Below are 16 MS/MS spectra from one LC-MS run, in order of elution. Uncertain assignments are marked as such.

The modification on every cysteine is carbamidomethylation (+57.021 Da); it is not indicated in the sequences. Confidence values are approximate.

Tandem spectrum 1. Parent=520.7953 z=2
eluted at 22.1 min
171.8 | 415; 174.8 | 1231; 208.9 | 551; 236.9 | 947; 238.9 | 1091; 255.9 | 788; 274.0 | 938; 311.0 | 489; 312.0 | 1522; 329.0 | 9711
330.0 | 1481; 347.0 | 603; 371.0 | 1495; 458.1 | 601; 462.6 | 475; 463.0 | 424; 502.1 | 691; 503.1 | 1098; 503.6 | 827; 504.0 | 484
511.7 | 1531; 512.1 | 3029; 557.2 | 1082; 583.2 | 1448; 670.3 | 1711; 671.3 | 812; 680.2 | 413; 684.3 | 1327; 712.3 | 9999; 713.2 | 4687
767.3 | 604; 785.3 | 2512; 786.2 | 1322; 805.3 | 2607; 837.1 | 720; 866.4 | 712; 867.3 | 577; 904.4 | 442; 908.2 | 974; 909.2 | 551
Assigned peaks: y1 = 174.8 | y3 = 329.0 | y4 = 458.1 | y5 = 557.2 | y6 = 670.3 | y7 = 785.3 | b2 = 255.9 | b3 = 371.0 | b5 = 583.2 | b6 = 712.3 | b8 = 866.4 | y3-H2O = 311.0 | y3-NH3 = 312.0 | y7-H2O = 767.3 | b2-NH3 = 238.9 | a6 = 684.3 | parent-H2O 2+ = 512.1 | y6 iso1 = 671.3 | b6 iso1 = 713.2 | y7 iso1 = 786.2
Potential peptides: {"VRDIVEPGR": "99%"}
Theoretical neutral mass: 1039.5774 Da
Bonds covered: 6 of 8

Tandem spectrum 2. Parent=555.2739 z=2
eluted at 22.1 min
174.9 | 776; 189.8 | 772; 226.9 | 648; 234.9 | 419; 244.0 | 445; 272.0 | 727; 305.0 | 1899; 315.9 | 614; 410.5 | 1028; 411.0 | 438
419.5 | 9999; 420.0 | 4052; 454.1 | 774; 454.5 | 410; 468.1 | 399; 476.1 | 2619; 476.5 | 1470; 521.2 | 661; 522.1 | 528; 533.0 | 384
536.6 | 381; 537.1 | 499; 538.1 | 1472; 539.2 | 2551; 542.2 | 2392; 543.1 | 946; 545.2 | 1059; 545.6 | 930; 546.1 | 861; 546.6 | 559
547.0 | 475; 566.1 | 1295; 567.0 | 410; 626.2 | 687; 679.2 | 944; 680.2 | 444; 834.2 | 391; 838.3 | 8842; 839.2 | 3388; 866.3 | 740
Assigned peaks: y5 = 626.2 | y7 = 838.3 | y7 2+ = 419.5 | y8 2+ = 476.1 | b3 = 272.0 | b8 = 866.3 | y7 iso1 = 839.2
Potential peptides: {"SAIPDHMNPK": "90%"}
Theoretical neutral mass: 1108.5335 Da
Bonds covered: 4 of 9

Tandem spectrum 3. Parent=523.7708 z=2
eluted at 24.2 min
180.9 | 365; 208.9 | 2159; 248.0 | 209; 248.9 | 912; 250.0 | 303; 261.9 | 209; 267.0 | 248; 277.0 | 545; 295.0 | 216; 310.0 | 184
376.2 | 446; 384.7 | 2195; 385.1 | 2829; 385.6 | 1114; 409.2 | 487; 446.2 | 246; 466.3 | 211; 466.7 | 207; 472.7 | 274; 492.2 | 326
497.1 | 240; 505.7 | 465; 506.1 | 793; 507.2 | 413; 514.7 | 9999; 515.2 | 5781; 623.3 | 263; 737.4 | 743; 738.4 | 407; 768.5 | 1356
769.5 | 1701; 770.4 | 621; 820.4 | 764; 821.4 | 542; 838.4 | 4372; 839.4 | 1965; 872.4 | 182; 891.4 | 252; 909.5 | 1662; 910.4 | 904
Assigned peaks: y3 = 409.2 | y5 = 623.3 | y6 = 737.4 | y7 = 838.4 | y8 = 909.5 | b2 = 208.9 | b8 = 872.4 | y7-H2O = 820.4 | y8-H2O = 891.4 | parent-H2O 2+ = 514.7 | y6 iso1 = 738.4 | y7 iso1 = 839.4 | y8 iso1 = 910.4
Potential peptides: {"HATNTLFSR": "99%"}
Theoretical neutral mass: 1045.5305 Da
Bonds covered: 6 of 8

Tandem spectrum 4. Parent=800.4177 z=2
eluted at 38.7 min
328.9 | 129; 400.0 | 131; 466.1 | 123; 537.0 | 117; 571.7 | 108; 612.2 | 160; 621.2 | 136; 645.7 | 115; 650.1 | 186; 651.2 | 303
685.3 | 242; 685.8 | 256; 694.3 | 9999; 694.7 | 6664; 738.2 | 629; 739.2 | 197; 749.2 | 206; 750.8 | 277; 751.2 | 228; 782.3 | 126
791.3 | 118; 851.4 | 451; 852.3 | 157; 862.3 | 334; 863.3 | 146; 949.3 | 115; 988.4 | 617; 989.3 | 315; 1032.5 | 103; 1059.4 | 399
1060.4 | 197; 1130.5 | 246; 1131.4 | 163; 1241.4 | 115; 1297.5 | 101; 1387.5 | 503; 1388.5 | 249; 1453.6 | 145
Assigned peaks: y4 = 466.1 | y6 = 651.2 | y7 = 738.2 | y8 = 851.4 | y10 = 1059.4 | y11 = 1130.5 | y13 = 1387.5 | y13 2+ = 694.3 | y14 2+ = 750.8 | b6 = 612.2 | b7 = 749.2 | b8 = 862.3 | b9 = 949.3 | b12 = 1297.5 | b14 = 1453.6 | y13-H2O 2+ = 685.3 | y7 iso1 = 739.2 | y8 iso1 = 852.3 | b8 iso1 = 863.3 | y10 iso1 = 1060.4 | y11 iso1 = 1131.4 | y13 iso1 = 1388.5
Potential peptides: {"VLPCAAHLSGQYGVK": "99%"}
Theoretical neutral mass: 1598.8239 Da
Bonds covered: 11 of 14

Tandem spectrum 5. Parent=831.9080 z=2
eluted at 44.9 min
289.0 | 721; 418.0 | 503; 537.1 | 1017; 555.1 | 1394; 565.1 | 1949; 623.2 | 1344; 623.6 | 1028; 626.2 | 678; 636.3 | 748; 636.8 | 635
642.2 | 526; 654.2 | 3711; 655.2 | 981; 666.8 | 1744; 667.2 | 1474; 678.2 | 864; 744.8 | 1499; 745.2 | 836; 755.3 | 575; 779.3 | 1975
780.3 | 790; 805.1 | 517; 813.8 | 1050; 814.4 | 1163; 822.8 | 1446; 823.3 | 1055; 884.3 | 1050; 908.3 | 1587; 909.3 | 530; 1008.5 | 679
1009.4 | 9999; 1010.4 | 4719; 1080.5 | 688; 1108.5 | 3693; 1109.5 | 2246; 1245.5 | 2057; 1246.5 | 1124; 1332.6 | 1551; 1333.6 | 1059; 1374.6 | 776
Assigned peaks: y2 = 289.0 | y4 = 565.1 | y5 = 678.2 | y6 = 779.3 | y7 = 908.3 | y8 = 1009.4 | y9 = 1108.5 | y11 = 1332.6 | y11 2+ = 666.8 | b6 = 555.1 | b7 = 654.2 | b8 = 755.3 | b9 = 884.3 | b13 = 1374.6 | b6-H2O = 537.1 | b7-H2O = 636.3 | b11-H2O = 1080.5 | a7 = 626.2 | y10 2+ or b12 2+ = 623.2 | y13 2+ or b14 2+ = 744.8 | y10 or b12 = 1245.5 | parent-H2O 2+ = 822.8 | b7 iso1 = 655.2 | y6 iso1 = 780.3 | y7 iso1 = 909.3 | y8 iso1 = 1010.4 | y9 iso1 = 1109.5 | y11 iso1 = 1333.6
Potential peptides: {"SSGVSHVTETIFENR": "99%"}
Theoretical neutral mass: 1661.8009 Da
Bonds covered: 8 of 14

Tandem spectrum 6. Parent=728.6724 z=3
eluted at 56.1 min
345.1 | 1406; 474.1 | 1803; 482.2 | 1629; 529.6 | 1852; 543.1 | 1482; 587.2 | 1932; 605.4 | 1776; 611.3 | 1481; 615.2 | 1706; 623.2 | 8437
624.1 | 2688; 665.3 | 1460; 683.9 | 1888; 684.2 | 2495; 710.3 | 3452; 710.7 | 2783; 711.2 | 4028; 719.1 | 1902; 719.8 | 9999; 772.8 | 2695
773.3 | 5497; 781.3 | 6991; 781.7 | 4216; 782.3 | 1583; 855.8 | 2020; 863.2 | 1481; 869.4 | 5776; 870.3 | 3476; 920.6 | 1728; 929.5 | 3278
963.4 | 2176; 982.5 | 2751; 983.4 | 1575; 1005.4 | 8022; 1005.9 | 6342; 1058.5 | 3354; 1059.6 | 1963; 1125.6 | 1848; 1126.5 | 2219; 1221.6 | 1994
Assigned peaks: y3 = 345.1 | y4 = 474.1 | y5 = 587.2 | y10 = 1058.5 | y10 2+ = 529.6 | y11 = 1221.6 | y11 2+ = 611.3 | y14 2+ = 781.3 | b5 = 623.2 | b8 = 963.4 | b9 = 1126.5 | b15 2+ = 855.8 | b16 2+ = 920.6 | b18 2+ = 1005.4 | b8 2+ or a4 = 482.2 | b5 iso1 = 624.1 | y10 iso1 = 1059.6
Potential peptides: {"HGEWIPNEYGGNENLEAVR": "90%"}
Theoretical neutral mass: 2183.0032 Da
Bonds covered: 7 of 18

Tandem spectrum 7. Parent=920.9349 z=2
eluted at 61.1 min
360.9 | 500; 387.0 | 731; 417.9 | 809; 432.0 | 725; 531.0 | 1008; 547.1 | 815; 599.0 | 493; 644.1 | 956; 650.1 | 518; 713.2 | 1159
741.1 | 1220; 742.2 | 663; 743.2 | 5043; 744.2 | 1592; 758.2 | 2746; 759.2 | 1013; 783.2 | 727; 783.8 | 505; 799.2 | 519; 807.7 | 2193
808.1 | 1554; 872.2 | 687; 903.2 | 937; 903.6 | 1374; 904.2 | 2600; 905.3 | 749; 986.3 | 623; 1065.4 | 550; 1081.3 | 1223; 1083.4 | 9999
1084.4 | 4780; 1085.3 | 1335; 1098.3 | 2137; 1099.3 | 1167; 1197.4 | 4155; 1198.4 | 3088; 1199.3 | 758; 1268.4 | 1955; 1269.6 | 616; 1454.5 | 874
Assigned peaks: y3 = 360.9 | y4 = 432.0 | y5 = 547.1 | y7 = 743.2 | y8 = 872.2 | y9 = 986.3 | y10 = 1083.4 | y11 = 1197.4 | y11 2+ = 599.0 | y12 = 1268.4 | y13 = 1454.5 | y14 2+ = 807.7 | b3 = 387.0 | b5 = 644.1 | b6 = 758.2 | b9 = 1098.3 | y10-H2O = 1065.4 | b6-NH3 = 741.1 | b9-NH3 = 1081.3 | b6-NH3 iso1 = 742.2 | y7 iso1 = 744.2 | b6 iso1 = 759.2 | y10 iso1 = 1084.4 | b9 iso1 = 1099.3 | y11 iso1 = 1198.4 | y12 iso1 = 1269.6
Potential peptides: {"ILCWANPNEPVDAGER": "99%"}
Theoretical neutral mass: 1839.8574 Da
Bonds covered: 11 of 15

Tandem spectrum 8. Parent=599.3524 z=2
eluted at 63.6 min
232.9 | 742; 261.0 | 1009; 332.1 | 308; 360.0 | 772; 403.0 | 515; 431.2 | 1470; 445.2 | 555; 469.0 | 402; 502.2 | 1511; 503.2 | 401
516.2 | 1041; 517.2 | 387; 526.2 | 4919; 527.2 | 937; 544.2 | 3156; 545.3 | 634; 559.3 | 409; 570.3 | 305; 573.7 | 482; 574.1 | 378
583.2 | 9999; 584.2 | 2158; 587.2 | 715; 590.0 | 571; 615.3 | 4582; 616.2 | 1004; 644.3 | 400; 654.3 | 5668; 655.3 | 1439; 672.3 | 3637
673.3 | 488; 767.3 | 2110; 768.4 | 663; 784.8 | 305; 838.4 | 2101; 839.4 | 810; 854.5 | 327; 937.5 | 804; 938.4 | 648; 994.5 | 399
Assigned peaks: y6 = 526.2 | y7 = 583.2 | y8 = 654.3 | y9 = 767.3 | y10 = 838.4 | y11 = 937.5 | b2 = 261.0 | b3 = 360.0 | b4 = 431.2 | b5 = 544.2 | b6 = 615.3 | b7 = 672.3 | b11 = 994.5 | a2 = 232.9 | a5 = 516.2 | a6 = 587.2 | a7 = 644.3 | y6 iso1 = 527.2 | b5 iso1 = 545.3 | y7 iso1 = 584.2 | b6 iso1 = 616.2 | y8 iso1 = 655.3 | b7 iso1 = 673.3 | y9 iso1 = 768.4 | y10 iso1 = 839.4
Potential peptides: {"FLVAIAGPPGAGK": "99%"}
Theoretical neutral mass: 1196.6917 Da
Bonds covered: 7 of 12

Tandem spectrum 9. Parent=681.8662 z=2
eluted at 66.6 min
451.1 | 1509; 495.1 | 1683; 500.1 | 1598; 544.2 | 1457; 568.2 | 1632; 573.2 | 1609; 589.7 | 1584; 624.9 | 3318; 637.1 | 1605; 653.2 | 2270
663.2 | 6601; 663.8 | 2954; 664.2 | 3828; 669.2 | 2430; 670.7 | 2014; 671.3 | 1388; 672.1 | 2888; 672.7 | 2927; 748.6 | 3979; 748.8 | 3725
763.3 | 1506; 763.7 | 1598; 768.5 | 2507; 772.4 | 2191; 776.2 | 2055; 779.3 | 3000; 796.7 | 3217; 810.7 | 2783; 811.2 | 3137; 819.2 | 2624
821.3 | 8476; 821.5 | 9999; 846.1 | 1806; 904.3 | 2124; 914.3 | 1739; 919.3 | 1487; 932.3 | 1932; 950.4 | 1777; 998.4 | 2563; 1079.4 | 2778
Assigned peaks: y8 = 819.2 | y9 = 932.3 | y10 = 1079.4 | y11 2+ = 589.7 | b5 = 544.2 | b9-NH3 or y9-H2O = 914.3 | parent-H2O 2+ = 672.7
Potential peptides: {"ALVFLNSEGGDLK": "90%"}
Theoretical neutral mass: 1361.7191 Da
Bonds covered: 4 of 12

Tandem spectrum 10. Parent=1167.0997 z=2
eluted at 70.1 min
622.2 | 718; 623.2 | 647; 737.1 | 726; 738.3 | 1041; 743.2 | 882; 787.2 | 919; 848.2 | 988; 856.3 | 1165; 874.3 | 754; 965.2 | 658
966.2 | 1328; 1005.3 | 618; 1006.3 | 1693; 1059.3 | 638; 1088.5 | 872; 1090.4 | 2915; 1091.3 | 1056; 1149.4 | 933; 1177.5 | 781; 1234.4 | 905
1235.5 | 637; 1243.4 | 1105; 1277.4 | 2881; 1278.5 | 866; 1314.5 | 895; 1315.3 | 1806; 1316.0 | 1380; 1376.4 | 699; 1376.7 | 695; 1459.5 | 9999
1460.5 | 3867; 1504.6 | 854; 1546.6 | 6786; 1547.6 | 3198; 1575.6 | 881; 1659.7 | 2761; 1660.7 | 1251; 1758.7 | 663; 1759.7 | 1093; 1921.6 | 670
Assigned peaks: y10 = 1090.4 | y11 = 1177.5 | y12 = 1234.4 | y14 = 1459.5 | y15 = 1546.6 | y16 = 1659.7 | y17 = 1758.7 | y20 2+ = 1059.3 | b8 = 787.2 | b9 = 874.3 | b13 = 1243.4 | b9-H2O = 856.3 | y10 iso1 = 1091.3 | y12 iso1 = 1235.5 | y14 iso1 = 1460.5 | y15 iso1 = 1547.6 | y16 iso1 = 1660.7
Potential peptides: {"ASGPVYVLSPQGSPNSAAAYQLR": "90%"}
Theoretical neutral mass: 2332.1812 Da
Bonds covered: 8 of 22

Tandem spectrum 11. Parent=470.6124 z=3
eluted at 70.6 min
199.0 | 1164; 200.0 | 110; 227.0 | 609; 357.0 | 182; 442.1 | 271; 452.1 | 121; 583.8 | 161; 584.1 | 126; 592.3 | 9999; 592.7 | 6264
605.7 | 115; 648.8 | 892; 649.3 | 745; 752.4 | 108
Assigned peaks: y7 = 752.4 | y11 2+ = 592.3 | y12 2+ = 648.8 | b2 = 227.0 | a2 = 199.0
Potential peptides: {"LIGNFIHNIAGIK": "45%", "LIGNFIHNIAGLK": "45%"}

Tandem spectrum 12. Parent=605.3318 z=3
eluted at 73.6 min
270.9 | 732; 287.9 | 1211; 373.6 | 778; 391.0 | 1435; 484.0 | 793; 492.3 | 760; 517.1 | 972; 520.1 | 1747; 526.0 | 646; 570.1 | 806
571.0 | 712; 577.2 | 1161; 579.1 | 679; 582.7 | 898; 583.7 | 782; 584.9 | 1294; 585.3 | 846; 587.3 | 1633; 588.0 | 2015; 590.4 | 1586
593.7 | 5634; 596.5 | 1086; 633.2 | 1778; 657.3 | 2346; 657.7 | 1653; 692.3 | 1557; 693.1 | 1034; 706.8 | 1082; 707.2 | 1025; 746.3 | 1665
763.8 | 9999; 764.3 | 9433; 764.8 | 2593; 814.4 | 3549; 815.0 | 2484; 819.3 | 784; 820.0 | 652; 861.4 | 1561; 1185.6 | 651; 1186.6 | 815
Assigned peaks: y3 = 391.0 | y4 = 520.1 | y5 = 633.2 | y6 = 746.3 | y6 2+ = 373.6 | y7 = 861.4 | y10 = 1185.6 | y10 2+ = 593.7 | y11 2+ = 657.3 | y12 2+ = 706.8 | y13 2+ = 763.8 | y14 2+ = 814.4 | b2 = 287.9 | b4-NH3 = 484.0 | b10-NH3 2+ or b10-H2O 2+ = 582.7
Potential peptides: {"WTNVKPQVDLIEFPK": "99%"}
Theoretical neutral mass: 1812.9774 Da
Bonds covered: 10 of 14

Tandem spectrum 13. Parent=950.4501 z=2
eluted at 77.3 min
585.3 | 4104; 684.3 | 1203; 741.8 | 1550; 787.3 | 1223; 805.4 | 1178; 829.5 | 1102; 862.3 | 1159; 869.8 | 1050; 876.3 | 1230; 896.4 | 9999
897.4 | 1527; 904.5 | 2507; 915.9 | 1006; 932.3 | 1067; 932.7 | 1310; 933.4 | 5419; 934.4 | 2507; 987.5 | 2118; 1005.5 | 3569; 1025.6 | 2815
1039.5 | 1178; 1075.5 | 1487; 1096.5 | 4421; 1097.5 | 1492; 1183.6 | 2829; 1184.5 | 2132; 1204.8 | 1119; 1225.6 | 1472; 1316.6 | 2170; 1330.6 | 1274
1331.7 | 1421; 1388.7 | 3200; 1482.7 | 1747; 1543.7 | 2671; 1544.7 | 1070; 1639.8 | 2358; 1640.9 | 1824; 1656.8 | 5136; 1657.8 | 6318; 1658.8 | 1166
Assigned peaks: y7 = 862.3 | y8 = 933.4 | y9 = 1096.5 | y10 = 1183.6 | y11 = 1330.6 | b13 = 1543.7 | b14 = 1656.8 | b7-NH3 = 787.3 | b14-NH3 = 1639.8 | y8 iso1 = 934.4 | y9 iso1 = 1097.5 | y10 iso1 = 1184.5 | b13 iso1 = 1544.7 | b14-NH3 iso1 = 1640.9 | b14 iso1 = 1657.8
Potential peptides: {"ALQEQFSYANEMMIPK": "90%"}
Theoretical neutral mass: 1898.8907 Da
Bonds covered: 7 of 15

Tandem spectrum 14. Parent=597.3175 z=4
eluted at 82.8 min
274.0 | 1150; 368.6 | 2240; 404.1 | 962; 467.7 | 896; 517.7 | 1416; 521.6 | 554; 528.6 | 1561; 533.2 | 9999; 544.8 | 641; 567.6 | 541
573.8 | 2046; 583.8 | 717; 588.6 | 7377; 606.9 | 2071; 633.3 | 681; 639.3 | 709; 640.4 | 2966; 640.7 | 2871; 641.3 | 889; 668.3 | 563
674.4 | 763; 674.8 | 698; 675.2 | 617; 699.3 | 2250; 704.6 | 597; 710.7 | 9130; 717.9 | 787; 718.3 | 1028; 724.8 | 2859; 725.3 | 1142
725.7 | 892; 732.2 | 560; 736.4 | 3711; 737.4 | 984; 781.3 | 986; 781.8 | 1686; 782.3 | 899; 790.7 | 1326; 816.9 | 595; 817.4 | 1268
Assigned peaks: y2 = 274.0 | y5 = 639.3 | y6 = 736.4 | y12 2+ = 674.4 | y13 2+ = 717.9 | y16 3+ = 606.9 | y17 3+ = 640.7 | y19 3+ = 710.7 | b6 = 668.3 | b14 2+ = 790.7 | b15-H2O 2+ = 816.9 | y6 iso1 = 737.4
Potential peptides: {"QEPLTVFHSALENIAPHVEVR": "99%"}
Theoretical neutral mass: 2385.2441 Da
Bonds covered: 10 of 20

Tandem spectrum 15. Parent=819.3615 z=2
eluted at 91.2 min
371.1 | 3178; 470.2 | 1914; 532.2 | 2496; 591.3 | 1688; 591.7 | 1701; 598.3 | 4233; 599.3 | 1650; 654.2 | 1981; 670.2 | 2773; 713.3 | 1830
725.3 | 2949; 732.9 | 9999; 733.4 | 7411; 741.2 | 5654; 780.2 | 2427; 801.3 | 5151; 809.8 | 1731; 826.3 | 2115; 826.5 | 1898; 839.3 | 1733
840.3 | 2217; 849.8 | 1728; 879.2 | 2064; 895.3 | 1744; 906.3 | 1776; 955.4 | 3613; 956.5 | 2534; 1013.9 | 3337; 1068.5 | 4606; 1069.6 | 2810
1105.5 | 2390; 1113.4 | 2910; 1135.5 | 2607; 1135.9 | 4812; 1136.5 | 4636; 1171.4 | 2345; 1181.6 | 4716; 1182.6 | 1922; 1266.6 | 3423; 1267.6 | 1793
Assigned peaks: y6 = 670.2 | y7 = 741.2 | y7 2+ = 371.1 | y8 = 840.3 | y11 = 1113.4 | b7-H2O = 780.2 | b8-H2O = 879.2
Potential peptides: {"EYTMSDAVAFM[+15.9949]TGAK": "90%"}
Theoretical neutral mass: 1636.7113 Da
Bonds covered: 4 of 14

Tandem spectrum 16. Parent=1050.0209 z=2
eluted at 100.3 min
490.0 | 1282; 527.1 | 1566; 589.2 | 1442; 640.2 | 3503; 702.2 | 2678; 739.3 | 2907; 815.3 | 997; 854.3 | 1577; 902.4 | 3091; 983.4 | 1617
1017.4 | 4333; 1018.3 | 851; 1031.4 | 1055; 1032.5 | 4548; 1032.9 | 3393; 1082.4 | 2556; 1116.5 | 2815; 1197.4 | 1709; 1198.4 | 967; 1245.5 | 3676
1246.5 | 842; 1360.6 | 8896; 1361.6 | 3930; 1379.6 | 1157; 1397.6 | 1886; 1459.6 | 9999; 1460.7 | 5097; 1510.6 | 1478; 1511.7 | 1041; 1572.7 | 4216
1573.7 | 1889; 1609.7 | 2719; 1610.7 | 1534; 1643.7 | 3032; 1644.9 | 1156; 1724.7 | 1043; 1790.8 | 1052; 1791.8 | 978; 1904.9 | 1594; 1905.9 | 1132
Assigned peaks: y4 = 490.0 | y5 = 589.2 | y6 = 702.2 | y7 = 815.3 | y8 = 902.4 | y9 = 1017.4 | y10 = 1116.5 | y11 = 1245.5 | y12 = 1360.6 | y13 = 1459.6 | y14 = 1572.7 | y15 = 1643.7 | y16 = 1790.8 | y17 = 1904.9 | b5 = 527.1 | b6 = 640.2 | b7 = 739.3 | b8 = 854.3 | b9 = 983.4 | b10 = 1082.4 | b11 = 1197.4 | b13 = 1397.6 | b14 = 1510.6 | b15 = 1609.7 | b16 = 1724.7 | b13-H2O = 1379.6 | y9 iso1 = 1018.3 | b11 iso1 = 1198.4 | y11 iso1 = 1246.5 | y12 iso1 = 1361.6 | y13 iso1 = 1460.7 | b14 iso1 = 1511.7 | y14 iso1 = 1573.7 | b15 iso1 = 1610.7 | y15 iso1 = 1644.9 | y16 iso1 = 1791.8 | y17 iso1 = 1905.9
Potential peptides: {"GHNFAIVDEVDSILVDEAR": "99%"}
Theoretical neutral mass: 2098.0331 Da
Bonds covered: 15 of 18

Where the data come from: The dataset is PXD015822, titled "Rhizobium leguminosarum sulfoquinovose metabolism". Species: Rhizobium cf. leguminosarum. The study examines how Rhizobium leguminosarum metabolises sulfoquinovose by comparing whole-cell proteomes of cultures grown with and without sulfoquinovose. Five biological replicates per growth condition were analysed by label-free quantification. Sample details: material: whole cell lysate; treatment: sulfoquinovose. Proteolysis: trypsin. MS/MS on LTQ Orbitrap Elite, fragmentation by CID. The fragment scans are low resolution (about ±0.5 m/z).